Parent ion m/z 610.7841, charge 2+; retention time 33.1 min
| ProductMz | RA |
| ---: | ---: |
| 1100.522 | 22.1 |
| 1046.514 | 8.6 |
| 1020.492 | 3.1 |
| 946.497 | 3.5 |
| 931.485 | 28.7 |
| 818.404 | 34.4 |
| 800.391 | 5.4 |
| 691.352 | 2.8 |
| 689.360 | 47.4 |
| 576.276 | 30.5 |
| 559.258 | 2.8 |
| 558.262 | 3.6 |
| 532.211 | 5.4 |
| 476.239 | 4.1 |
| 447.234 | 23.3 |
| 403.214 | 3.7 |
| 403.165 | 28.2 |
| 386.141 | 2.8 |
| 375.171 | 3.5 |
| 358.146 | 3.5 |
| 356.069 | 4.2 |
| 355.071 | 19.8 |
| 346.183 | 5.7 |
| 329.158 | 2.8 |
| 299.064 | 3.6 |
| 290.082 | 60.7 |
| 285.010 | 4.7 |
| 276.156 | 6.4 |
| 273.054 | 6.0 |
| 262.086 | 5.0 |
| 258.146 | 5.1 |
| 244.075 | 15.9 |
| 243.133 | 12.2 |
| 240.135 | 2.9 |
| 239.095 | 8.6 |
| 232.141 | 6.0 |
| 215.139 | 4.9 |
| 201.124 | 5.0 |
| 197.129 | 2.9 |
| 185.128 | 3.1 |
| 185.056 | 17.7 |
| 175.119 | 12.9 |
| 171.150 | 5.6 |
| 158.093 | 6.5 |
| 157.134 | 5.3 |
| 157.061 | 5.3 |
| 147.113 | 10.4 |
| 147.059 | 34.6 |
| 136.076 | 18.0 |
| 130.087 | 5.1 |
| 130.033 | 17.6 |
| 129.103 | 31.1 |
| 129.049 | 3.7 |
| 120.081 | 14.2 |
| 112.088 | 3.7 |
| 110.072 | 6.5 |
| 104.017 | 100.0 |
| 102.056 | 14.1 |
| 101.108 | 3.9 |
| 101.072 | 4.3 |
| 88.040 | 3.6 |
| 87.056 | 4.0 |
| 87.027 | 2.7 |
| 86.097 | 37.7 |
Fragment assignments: 175.12: y_1+ +R | 232.14: y_2+ +G | 346.18: y_3+ +N | 447.23: y_4+ +T | 576.28: y_5+ +E | 689.36: y_6+ +L | 818.40: y_7+ +E | 931.49: y_8+ +L | 1046.51: y_9+ +D | 290.08: b_2+ +C(pam)D | 403.17: b_3+ +L | 532.21: b_4+ +E | 158.09: y_1-NH3+ | 329.16: y_3-NH3+ | 558.26: y_5-H2O+ | 800.39: y_7-H2O+ | 147.06: a_1+ | 262.09: a_2+ | 375.17: a_3+ | 215.14: internal LE-CO | 243.13: internal LE | 86.10: Imm-L/I | 87.06: Imm-N | 88.04: Imm-D | 102.06: Imm-E | 112.09: Imm-R-NH3
Matches:
#1 C(pam)DLELETNGR (confidence 0.99)
PTMs: propionamide on C1 | Error: +2.7 ppm | Explained intensity: 53% | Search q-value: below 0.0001 | Protein match: Protein-glutamine gamma-glutamyltransferase 2 (TGM2, P21980) | Precursor neutral mass: 1219.554 Da | Order taken from the database: none

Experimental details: Sampled organism(s): Homo sapiens. Recorded for this sample: material: primary hepatic stellate cells; treatment: vehicle (PBS); time: 1 h; extract: anti-His tag co-immunoprecipitation. Proteins were proteolysed with trypsin. Mass spectrometer: Orbitrap Fusion. Fragmentation method: HCD.